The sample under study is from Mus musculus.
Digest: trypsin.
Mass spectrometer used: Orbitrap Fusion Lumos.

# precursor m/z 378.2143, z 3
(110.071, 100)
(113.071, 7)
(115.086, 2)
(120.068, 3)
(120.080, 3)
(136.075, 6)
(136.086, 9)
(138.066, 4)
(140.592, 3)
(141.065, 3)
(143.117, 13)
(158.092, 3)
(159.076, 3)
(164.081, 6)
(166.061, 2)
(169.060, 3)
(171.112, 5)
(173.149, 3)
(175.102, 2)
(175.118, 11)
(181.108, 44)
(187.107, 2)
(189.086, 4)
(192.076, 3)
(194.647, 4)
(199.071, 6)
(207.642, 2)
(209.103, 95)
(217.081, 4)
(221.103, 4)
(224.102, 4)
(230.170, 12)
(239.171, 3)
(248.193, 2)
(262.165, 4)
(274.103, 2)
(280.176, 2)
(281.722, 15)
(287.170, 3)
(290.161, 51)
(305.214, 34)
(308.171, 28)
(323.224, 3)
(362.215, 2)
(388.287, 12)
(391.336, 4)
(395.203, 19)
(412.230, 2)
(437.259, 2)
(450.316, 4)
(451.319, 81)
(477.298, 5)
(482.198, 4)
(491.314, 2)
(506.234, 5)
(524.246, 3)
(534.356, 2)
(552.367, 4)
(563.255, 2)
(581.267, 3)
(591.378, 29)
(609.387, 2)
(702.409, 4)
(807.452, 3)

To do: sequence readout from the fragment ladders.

Precursor m/z 378.2143, charge 3+, neutral mass 1131.621 Da.

The y ladder begins at 19.018 (water plus a proton) and is read from the C-terminus:
y1 451.319: +432.301 = K(+304.21)
y2 552.367: +101.048 = T
y3 609.387: +57.020 = G
Final y -> MH+: 523.24 = an open gap

In the b series, reading runs from the N-terminus and begins at a proton (1.007):
b2 209.103: +208.096 = a gap (could be A + H, in either order)
b3 308.171: +99.068 = V
b4 395.203: +87.032 = S
b5 524.246: +129.043 = E
b6 581.267: +57.021 = G
Step from the last b ion to MH+ less water: 533.35 = a gap (could be K(+304.21) + T, in either order)

From these steps alone: (208.096 Da)VSEGTK(+304.21).

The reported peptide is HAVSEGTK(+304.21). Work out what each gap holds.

- HA: calculated 208.096, observed 208.096
The whole peptide comes to 1131.621 Da, against 1131.621 measured.

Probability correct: 99%
Fragment ions:
m/z 110.071: immonium H
m/z 141.065: GT-H2O internal
m/z 143.117: AV-CO internal
m/z 159.076: GT internal
m/z 171.112: AV internal
m/z 181.108: a2
m/z 187.107: VS internal
m/z 189.086: SE-CO internal
m/z 199.071: SE-H2O internal
m/z 209.103: b2
m/z 217.081: SE internal
m/z 274.103: SEG internal
m/z 280.176: a3
m/z 290.161: b3-H2O
m/z 305.214: intact tag
m/z 308.171: b3
m/z 395.203: b4
m/z 451.319: y1
m/z 506.234: b5-H2O
m/z 524.246: b5
m/z 534.356: y2-H2O
m/z 552.367: y2
m/z 563.255: b6-H2O
m/z 581.267: b6
m/z 591.378: y3-H2O
m/z 609.387: y3
m/z 807.452: y5-H2O